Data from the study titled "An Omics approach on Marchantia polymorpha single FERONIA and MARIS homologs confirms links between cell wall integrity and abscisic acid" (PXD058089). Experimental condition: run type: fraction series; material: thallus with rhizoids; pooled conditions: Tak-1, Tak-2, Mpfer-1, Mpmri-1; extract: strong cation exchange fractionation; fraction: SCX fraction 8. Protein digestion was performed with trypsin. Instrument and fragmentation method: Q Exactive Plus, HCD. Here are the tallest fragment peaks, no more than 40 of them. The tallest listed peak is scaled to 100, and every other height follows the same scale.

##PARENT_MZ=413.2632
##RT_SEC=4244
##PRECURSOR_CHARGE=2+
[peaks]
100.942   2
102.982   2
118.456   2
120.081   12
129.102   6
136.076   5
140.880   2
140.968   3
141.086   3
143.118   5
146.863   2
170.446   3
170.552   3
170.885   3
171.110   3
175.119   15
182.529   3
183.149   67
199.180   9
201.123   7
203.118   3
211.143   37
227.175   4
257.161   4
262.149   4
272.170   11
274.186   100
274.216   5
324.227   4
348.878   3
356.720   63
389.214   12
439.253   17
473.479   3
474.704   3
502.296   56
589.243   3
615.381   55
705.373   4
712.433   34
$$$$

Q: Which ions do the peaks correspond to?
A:
175.119 y1
274.186 y2
389.214 y3
502.296 y4
615.381 y5
712.433 y6
356.720 y6++
211.143 b2
324.227 b3
257.161 y2-NH3
183.149 a2
199.180 int IL-CO
227.175 int IL
439.253 int PILD

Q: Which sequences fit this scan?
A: LPILDVR
Confidence: near certain

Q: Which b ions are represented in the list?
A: b2 and b3.

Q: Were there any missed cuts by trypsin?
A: Count: 0.